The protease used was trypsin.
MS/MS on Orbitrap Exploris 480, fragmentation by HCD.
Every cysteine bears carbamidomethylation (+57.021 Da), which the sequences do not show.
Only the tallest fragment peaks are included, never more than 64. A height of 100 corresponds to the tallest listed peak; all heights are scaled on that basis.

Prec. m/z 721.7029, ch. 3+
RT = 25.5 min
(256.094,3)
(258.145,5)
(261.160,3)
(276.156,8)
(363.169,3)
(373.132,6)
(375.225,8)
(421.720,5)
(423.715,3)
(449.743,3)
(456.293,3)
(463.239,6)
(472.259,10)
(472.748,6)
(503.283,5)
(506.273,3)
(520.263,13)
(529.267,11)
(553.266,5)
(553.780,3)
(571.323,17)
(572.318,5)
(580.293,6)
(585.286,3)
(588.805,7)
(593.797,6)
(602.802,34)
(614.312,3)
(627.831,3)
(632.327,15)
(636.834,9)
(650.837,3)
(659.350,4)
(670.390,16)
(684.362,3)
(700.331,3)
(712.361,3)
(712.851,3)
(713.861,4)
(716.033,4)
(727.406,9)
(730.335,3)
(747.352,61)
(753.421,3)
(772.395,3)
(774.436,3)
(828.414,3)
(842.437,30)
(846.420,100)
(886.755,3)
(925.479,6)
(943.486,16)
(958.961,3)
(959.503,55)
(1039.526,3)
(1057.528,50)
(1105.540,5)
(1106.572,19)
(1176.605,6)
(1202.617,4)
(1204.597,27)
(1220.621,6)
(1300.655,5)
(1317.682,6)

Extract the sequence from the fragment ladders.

A precursor at m/z 721.7029 with charge 3+ means a neutral mass of 2162.087 Da.

y fragments, read from the C-terminus, starting with one water and one proton (19.018):
y2 276.156: +257.138 = a gap, perhaps E + K, or R + T
y3 375.225: +99.069 = V
y4 503.283: +128.058 = Q
y5 632.327: +129.044 = E
y6 747.352: +115.025 = D
y7 846.420: +99.068 = V
y8 959.503: +113.083 = L/I
y9 1106.572: +147.069 = F
y10 1220.621: +114.049 = N
Last y ion to whole peptide (MH+): 942.47 = residues not identified by this step

b series | from N-terminus | start H+ (1.007):
b(n) 456.293: +455.286 = residues not identified by this step
b(n) 571.323: +115.030 = D
b(n) 670.390: +99.067 = V
b(n) 727.406: +57.016 = G
b(n) 842.437: +115.031 = D
b(n) 943.486: +101.049 = T
b(n) 1057.528: +114.042 = N
b(n) 1204.597: +147.069 = F
b(n) 1317.682: +113.085 = L/I

What the steps support is <455.286>DVGDTNFLVDEQV<257.138>; they leave the rest open. Leu and Ile weigh the same, so both are written L.

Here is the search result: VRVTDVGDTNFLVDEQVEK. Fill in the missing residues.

Gap 455.286 -> VRVT (455.286)
Gap 257.138 -> EK (257.138)
Its calculated mass is 2162.086 Da, and the precursor gives 2162.087.

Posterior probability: 99%
Explained peaks:
ion	m/z
y7	846.420
y6	747.352
y8	959.503
b10	1057.528
b11 2+	602.802
b8	842.437
b11	1204.597
y9	1106.572
b5	571.323
b9	943.486
b6	670.390
y5	632.327
b10-H2O 2+	520.263
b10 2+	529.267
b7	727.406
y3	375.225
y2	276.156
b12	1317.682
b11-H2O 2+	593.797
b9-H2O	925.479
y10	1220.621
b9-H2O 2+	463.239
a11	1176.605
y4	503.283
b8 2+	421.720
y2-H2O	258.145
b12-NH3	1300.655
prec-NH3 3+	716.033
b12 2+	659.350
y10-H2O	1202.617
b4	456.293
y5-H2O	614.312
b10-H2O	1039.526
b12-NH3 2+	650.837
y7-H2O	828.414
int. TNF	363.169
int. FL	261.160
y7 2+	423.715